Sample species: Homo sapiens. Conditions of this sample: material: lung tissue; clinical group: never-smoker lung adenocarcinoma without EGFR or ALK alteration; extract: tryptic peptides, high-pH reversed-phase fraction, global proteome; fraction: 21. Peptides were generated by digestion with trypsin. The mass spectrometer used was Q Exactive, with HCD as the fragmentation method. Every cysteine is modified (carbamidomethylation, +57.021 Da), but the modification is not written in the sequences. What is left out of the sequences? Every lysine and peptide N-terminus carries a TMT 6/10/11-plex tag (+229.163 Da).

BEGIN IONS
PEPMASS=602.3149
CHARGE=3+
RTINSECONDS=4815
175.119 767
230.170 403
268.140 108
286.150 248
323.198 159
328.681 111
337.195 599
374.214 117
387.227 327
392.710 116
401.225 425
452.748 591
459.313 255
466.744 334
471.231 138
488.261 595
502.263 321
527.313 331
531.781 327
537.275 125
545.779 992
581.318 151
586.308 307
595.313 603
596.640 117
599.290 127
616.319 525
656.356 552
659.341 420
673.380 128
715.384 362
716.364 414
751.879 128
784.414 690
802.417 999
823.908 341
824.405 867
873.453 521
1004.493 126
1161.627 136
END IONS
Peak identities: 175.119 -> y1; 374.214 -> y3; 488.261 -> y4; 616.319 -> y5; 715.384 -> y6; 802.417 -> y7; 873.453 -> y8; 1004.493 -> y9; 673.380 -> b4; 337.195 -> b4²⁺; 401.225 -> b5²⁺; 466.744 -> b6²⁺; 502.263 -> b7²⁺; 545.779 -> b8²⁺; 595.313 -> b9²⁺; 659.341 -> b10²⁺; 716.364 -> b11²⁺; 751.879 -> b12²⁺; 286.150 -> y2-NH3; 471.231 -> y4-NH3; 599.290 -> y5-NH3; 527.313 -> b3-NH3; 656.356 -> b4-NH3; 328.681 -> b4-NH3²⁺; 784.414 -> b5-NH3; 392.710 -> b5-NH3²⁺; 586.308 -> b9-H2O²⁺; 596.640 -> prec-NH3³⁺; 230.170 -> whole tag
Putative peptide: SRAEQMASVQNAQR (0.99)
Chemical formula: C69[13C]4H126N25[15N]O25S | Monoisotopic mass: 1803.9213 Da | Explained intensity: 77% | Cleavages seen: 10 of 13 | Organism: Homo sapiens | Observed mass: 1803.923 Da | Residues the ladder does not order: S1-E4